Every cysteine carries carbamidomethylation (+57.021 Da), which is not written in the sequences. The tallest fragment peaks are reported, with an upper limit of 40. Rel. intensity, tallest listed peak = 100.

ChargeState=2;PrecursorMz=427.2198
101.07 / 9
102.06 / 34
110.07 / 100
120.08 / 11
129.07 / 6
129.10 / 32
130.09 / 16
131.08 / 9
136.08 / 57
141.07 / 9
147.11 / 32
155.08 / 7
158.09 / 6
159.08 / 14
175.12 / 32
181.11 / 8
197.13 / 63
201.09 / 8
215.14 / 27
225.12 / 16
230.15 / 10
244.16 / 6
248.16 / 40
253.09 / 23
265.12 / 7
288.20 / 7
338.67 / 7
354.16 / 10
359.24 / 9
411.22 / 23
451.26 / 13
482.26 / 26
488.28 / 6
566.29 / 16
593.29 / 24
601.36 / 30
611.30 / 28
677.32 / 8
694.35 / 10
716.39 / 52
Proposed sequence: ELEAYTK (0.99)
Modifications: none
Calculated monoisotopic mass: 852.4229 Da
Bonds covered: 5 of 6
From protein: Adenylyl cyclase-associated protein 1-like isoform X1 (LOC116295482, A0A6P8HUW0)
Observed mass: 852.425 Da
What each peak is: y1 = 147.11, y2 = 248.16, y3 = 411.22, y4 = 482.26, y5 = 611.30, y1-H2O = 129.10, y1-NH3 = 130.09, y2-H2O = 230.15, y5-H2O = 593.29, b2-H2O = 225.12, b3-H2O = 354.16, a1 = 102.06, a2 = 215.14, internal-EA = 201.09, internal-YT = 265.12, Imm-Y = 136.08
Probable second peptide in the scan: HDLEALR/2 at m/z 427.23, with y1 = 175.12, b2 = 253.09, y2 = 288.20, y3 = 359.24, y4 = 488.28, y5 = 601.36, y6 = 716.39

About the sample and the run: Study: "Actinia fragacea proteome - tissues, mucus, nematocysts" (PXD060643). The sample derives from Actinia fragacea. The proteins were cleaved with trypsin. Instrument of acquisition: Q Exactive HF.